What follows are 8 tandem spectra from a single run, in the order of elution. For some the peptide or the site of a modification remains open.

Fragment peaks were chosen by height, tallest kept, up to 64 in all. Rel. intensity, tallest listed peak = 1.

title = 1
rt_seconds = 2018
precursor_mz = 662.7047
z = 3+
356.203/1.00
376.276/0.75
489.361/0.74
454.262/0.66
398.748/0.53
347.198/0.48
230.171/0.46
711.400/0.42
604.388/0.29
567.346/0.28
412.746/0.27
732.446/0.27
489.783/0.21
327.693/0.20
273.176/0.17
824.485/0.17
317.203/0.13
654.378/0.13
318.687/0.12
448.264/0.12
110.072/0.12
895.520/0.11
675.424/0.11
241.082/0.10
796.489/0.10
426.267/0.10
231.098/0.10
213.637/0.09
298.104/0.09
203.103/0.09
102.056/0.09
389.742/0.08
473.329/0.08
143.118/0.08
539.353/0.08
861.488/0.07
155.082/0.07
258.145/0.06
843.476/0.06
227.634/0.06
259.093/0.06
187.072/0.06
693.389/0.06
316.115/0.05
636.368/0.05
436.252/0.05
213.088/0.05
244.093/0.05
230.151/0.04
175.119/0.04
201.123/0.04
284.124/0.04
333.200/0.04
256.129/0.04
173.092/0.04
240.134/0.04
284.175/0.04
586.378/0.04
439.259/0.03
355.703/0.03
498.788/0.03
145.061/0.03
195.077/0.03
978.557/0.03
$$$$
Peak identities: 376.276 is y1, 489.361 is y2, 604.388 is y3, 675.424 is y4, 732.446 is y5, 861.488 is y6, 317.203 is b1, 454.262 is b2, 227.634 is b2++, 567.346 is b3, 284.175 is b3++, 654.378 is b4, 327.693 is b4++, 711.400 is b5, 356.203 is b5++, 824.485 is b6, 412.746 is b6++, 895.520 is b7, 448.264 is b7++, 498.788 is b8++, 586.378 is y3-H2O, 843.476 is y6-H2O, 436.252 is b2-H2O, 636.368 is b4-H2O, 318.687 is b4-H2O++, 693.389 is b5-H2O, 347.198 is b5-H2O++, 439.259 is b7-H2O++, 978.557 is b8-H2O, 489.783 is b8-H2O++, 426.267 is a2, 539.353 is a3, 796.489 is a6, 145.061 is SG internal, 155.082 is AT-H2O internal, 173.092 is AT internal, 187.072 is EG internal, 201.123 is IS internal, 203.103 is TE-CO internal, 213.088 is TE-H2O internal, 231.098 is TE internal, 240.134 is ISG-H2O internal, 241.082 is EE-H2O internal, 244.093 is GAD internal, 258.145 is ISG internal, 259.093 is EE internal, 298.104 is EEG-H2O internal, 316.115 is EEG internal, 102.056 is immonium E, 110.072 is immonium H, 230.171 is whole tag
Sequences that fit:
1. [TMT6plex]-SHISGIATEEGADLK[TMT6plex]	0.99

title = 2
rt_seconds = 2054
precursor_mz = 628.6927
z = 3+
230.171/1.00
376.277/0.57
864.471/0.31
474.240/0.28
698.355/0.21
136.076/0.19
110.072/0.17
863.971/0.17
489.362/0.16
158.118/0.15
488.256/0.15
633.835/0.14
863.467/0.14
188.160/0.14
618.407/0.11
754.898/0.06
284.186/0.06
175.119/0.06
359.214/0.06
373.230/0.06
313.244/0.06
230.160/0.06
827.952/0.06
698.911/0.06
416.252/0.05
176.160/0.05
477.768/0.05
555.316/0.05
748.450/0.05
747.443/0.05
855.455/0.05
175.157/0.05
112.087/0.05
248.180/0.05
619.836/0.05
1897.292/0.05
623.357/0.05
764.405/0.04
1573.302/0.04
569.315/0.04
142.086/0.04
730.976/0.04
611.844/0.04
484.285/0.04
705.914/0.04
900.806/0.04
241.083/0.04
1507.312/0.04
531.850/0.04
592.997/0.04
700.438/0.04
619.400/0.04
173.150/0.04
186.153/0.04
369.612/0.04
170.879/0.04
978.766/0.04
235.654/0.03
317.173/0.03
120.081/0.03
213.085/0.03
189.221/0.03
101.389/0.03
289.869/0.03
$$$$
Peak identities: 376.277 is y1, 489.362 is y2, 618.407 is y3, 747.443 is y4, 705.914 is y7++, 359.214 is b1, 474.240 is b2, 416.252 is b3++, 569.315 is b5++, 633.835 is b6++, 698.355 is b7++, 754.898 is b8++, 136.076 is immonium Y, 230.171 is whole tag
Sequences that fit:
1. [TMT6plex]-EDK[TMT6plex]YE[Methyl]EEIK[TMT6plex]	0.80
2. [TMT6plex]-E[Methyl]DK[TMT6plex]YEEEIK[TMT6plex]	0.05

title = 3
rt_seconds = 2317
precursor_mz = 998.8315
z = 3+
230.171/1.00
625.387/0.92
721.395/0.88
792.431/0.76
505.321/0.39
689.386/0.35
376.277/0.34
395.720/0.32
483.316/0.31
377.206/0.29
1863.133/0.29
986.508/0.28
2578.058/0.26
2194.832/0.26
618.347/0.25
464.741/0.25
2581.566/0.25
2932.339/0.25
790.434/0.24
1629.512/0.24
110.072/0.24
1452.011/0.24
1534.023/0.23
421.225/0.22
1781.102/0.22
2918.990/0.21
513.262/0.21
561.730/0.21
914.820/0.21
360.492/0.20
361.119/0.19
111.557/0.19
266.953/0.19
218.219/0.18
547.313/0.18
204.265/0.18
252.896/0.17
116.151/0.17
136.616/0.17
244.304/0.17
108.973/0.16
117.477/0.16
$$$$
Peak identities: 376.277 is y1, 505.321 is y2, 721.395 is y4, 792.431 is y5, 986.508 is y7, 377.206 is b1, 547.313 is b3, 618.347 is b4, 689.386 is b5, 790.434 is b6, 483.316 is b3-CH4SO, 625.387 is b5-CH4SO, 361.119 is C[Carbamidomethyl]EA internal, 110.072 is immonium H, 230.171 is whole tag
Sequences that fit:
1. [TMT6plex]-M[Oxidation]VAAATSSLC[Carbamidomethyl]EAANASVQGHASEEK[TMT6plex] with an M+1 precursor	0.90

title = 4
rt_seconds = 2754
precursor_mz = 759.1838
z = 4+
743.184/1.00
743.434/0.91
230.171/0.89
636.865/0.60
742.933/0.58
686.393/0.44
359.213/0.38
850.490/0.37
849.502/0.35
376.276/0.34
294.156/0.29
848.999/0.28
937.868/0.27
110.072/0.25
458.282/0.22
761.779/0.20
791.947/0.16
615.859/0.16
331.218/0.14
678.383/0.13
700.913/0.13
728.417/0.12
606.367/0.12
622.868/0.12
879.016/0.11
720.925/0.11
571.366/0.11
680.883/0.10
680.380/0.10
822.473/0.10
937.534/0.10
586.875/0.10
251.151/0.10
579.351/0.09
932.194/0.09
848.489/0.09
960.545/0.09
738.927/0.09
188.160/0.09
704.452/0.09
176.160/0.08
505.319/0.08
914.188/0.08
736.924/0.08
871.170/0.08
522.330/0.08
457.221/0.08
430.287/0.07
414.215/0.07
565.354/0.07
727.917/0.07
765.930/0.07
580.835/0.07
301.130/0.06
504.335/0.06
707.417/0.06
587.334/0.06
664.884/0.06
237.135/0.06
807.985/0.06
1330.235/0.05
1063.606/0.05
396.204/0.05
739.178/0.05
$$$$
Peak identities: 376.276 is y1, 505.319 is y2, 606.367 is y3, 850.490 is y5, 580.835 is y8++, 359.213 is b1, 458.282 is b2, 571.366 is b3, 686.393 is b4, 522.330 is b5++, 579.351 is b6++, 636.865 is b7++, 728.417 is b15+++, 331.218 is a1, 430.287 is a2, 742.933 is precursor-CH4SO++++, 587.334 is DK[TMT6plex]N internal, 230.171 is whole tag, 743.184 is precursor-CH4SO++++ iso1, 743.434 is precursor-CH4SO++++ iso2
Sequences that fit:
1. [TMT6plex]-EVLDK[TMT6plex]NDM[Oxidation]VQLLGPRPFTEK[TMT6plex] with an M+1 precursor	0.95

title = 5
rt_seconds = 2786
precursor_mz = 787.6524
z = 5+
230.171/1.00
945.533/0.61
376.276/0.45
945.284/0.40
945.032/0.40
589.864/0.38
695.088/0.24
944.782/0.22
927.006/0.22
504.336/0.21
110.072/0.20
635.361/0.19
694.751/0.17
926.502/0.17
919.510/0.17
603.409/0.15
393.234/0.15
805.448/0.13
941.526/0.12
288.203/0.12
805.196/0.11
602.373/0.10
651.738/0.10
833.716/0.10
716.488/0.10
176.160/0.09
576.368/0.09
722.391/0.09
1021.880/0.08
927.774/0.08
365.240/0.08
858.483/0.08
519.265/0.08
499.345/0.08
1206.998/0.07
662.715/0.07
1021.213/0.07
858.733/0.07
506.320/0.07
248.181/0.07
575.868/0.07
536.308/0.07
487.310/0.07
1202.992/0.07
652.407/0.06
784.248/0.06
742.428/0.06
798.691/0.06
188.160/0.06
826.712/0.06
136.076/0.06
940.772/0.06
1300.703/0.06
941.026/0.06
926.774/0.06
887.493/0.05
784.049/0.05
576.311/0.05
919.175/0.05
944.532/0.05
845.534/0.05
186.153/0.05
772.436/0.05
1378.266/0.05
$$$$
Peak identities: 376.276 is y1, 504.336 is y2, 603.409 is y3, 716.488 is y4, 845.534 is y5, 651.738 is y10+++, 694.751 is y11+++, 1378.266 is y17++, 919.175 is y17+++, 393.234 is b1, 506.320 is b2, 635.361 is b3, 722.391 is b4, 589.864 is b6++, 926.502 is b12++, 487.310 is y2-NH3, 365.240 is a1, 784.049 is precursor-NH3^5, 136.076 is immonium Y, 230.171 is whole tag, 695.088 is y11+++ iso1, 784.248 is precursor-NH3^5 iso1, 919.510 is y17+++ iso1, 927.006 is b12++ iso1
Sequences that fit:
1. [TMT6plex]-YLESVK[TMT6plex]PFANEDEYK[TMT6plex]K[TMT6plex]TEEIVQK[TMT6plex] with an M+1 precursor	0.99

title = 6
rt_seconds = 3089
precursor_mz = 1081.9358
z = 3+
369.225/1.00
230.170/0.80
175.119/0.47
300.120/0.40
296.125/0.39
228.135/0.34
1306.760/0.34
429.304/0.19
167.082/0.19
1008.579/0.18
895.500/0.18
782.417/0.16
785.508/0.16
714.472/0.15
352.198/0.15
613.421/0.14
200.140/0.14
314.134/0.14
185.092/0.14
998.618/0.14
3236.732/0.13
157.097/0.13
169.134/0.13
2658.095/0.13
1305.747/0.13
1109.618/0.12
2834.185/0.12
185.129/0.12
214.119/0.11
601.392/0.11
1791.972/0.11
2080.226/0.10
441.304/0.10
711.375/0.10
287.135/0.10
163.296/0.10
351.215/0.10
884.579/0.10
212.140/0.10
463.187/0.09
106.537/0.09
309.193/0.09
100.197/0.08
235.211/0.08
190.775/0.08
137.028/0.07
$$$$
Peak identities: 175.119 is y1, 369.225 is y3, 711.375 is y6, 782.417 is y7, 895.500 is y8, 1008.579 is y9, 1109.618 is y10, 1305.747 is y12, 185.129 is b2, 613.421 is b4, 714.472 is b5, 785.508 is b6, 884.579 is b7, 998.618 is b8, 351.215 is y3-H2O, 352.198 is y3-NH3, 296.125 is PSE-H2O internal, 300.120 is PSD internal, 314.134 is PSE internal, 230.170 is whole tag
Sequences that fit:
1. AIAK[TMT6plex]TAVNISQPSEPSDPVTILAENVPPR	0.99

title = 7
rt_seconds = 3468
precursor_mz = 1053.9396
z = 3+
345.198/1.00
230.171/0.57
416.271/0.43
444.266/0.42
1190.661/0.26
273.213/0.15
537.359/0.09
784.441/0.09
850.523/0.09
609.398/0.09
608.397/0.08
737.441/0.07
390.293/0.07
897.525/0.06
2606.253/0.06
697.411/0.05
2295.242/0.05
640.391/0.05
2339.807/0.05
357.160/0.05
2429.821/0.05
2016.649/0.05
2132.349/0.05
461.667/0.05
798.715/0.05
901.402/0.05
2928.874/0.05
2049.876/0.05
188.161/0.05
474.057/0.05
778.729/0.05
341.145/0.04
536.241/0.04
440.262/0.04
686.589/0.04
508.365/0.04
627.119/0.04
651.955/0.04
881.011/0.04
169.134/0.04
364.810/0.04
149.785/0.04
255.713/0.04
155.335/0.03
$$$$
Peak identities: none made
Sequences that fit: unknown

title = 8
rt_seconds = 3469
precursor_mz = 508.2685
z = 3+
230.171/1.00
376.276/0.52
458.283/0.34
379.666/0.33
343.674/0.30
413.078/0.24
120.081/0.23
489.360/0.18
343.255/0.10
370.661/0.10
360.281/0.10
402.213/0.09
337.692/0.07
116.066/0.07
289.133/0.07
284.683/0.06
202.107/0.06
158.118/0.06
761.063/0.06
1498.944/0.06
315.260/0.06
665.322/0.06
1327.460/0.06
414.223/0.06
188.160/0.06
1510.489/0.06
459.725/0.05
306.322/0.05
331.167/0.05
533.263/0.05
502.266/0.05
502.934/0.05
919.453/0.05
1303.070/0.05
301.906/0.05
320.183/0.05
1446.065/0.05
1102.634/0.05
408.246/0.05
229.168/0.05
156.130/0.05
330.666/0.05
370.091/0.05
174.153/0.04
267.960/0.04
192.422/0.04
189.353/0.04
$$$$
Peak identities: 376.276 is y1, 489.360 is y2, 402.213 is y4++, 459.725 is y5++, 533.263 is y6++, 343.255 is b1, 458.283 is b2, 315.260 is a1, 502.266 is precursor-H2O+++, 120.081 is immonium F, 230.171 is whole tag
Sequences that fit:
1. [TMT6plex]-IDFDEFLK[TMT6plex] with a calcium ion in place of two protons (+37.947 Da) (unlocalised)	0.90

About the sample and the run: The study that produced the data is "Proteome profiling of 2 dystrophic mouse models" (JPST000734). Organism(s): Mus musculus. Sample conditions: strain: C57BL/6 background; material: tibialis anterior muscle; health: mixed: healthy and Duchenne muscular dystrophy models; time: 80 weeks of age; multiplexed genotypes: wild type, mdx, mdx52 (3 mice each); fraction: IEF fraction 67. Protease used: trypsin. Instrument: Q Exactive (fragmentation by HCD).